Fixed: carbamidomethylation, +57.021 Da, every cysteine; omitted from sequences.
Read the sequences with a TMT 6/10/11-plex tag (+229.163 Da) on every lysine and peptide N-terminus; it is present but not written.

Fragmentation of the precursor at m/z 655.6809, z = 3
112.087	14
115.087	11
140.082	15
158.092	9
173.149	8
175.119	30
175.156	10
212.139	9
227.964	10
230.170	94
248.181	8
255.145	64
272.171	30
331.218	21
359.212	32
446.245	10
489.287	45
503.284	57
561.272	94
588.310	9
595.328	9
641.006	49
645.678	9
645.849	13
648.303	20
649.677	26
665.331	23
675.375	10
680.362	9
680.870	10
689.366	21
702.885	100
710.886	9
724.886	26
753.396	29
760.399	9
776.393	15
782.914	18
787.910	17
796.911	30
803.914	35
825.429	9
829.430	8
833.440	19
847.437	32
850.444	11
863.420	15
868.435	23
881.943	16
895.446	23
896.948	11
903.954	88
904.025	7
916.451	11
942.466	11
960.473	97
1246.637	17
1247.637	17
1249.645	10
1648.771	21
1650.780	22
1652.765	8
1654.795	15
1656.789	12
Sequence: ESDSKPSTSAGSTPR
Match confidence: 0.99
Mods: only the fixed ones
Chemical formula: C75[13C]8H139N21[15N]2O31
Monoisotopic mass: 1964.0216 Da
Precursor mass error: -0.4 ppm
Bond coverage: 14 of 14
Protein's organism: Drosophila melanogaster
Explained peaks: 175.119 (y1+); 272.171 (y2+); 588.310 (y6+); 776.393 (y8+); 863.420 (y9+); 960.473 (y10+); 702.885 (y12++); 760.399 (y13++); 803.914 (y14++); 359.212 (b1+); 446.245 (b2+); 561.272 (b3+); 648.303 (b4+); 503.284 (b5++); 595.328 (b7++); 645.849 (b8++); 689.366 (b9++); 724.886 (b10++); 753.396 (b11++); 796.911 (b12++); 847.437 (b13++); 158.092 (y1-NH3+); 255.145 (y2-NH3+); 942.466 (y10-H2O+); 680.362 (b9-H2O++); 787.910 (b12-H2O++); 331.218 (a1+); 649.677 (precursor-H2O+++); 112.087 (imm. R-NH3); 230.170 (tag ion); 680.870 (b9-H2O++ isotope)

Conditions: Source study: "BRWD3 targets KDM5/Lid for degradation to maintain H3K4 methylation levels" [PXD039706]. organism=Drosophila melanogaster. Conditions of this sample: material: embryos; time: 18-24 h after egg laying; extract: anti-HA immunoprecipitation; mixed conditions: BRWD3-HA IP and Oregon-R control IP, 3 replicates each. The protease here was trypsin. Fragmentation by HCD; spectra measured on Orbitrap Fusion.